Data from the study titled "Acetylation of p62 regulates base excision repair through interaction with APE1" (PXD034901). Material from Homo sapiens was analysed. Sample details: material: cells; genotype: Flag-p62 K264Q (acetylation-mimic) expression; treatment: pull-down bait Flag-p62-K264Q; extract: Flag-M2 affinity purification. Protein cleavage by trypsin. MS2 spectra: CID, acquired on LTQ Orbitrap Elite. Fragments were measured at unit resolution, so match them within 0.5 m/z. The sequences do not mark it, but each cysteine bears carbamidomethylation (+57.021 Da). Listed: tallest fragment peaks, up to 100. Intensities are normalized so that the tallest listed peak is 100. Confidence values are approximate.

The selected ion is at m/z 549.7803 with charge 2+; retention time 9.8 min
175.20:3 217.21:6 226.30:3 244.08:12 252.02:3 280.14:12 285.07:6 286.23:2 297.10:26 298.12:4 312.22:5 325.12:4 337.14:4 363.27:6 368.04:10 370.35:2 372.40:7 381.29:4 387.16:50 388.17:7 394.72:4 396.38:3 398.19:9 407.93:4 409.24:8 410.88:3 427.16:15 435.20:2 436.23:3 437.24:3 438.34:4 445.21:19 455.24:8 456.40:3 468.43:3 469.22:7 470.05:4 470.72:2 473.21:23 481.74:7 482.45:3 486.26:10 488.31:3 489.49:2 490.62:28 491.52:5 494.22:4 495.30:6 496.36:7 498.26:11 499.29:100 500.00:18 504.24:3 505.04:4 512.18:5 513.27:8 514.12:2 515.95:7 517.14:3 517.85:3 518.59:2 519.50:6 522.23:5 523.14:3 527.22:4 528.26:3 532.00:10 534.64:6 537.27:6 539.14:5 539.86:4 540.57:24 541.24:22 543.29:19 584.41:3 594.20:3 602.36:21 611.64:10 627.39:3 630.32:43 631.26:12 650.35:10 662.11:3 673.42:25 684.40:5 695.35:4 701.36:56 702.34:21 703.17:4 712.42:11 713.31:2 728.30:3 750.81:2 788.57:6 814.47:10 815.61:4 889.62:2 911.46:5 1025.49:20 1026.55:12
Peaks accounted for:
175.20 y1
387.16 y3 or b3
469.22 y4-NH3
486.26 y4
498.26 b4-H2O
499.29 b4-NH3
712.42 y6 or b6
Assignment: ERTEPVDPR
Confidence in the match: tentative
Neutral mass: 1097.546 Da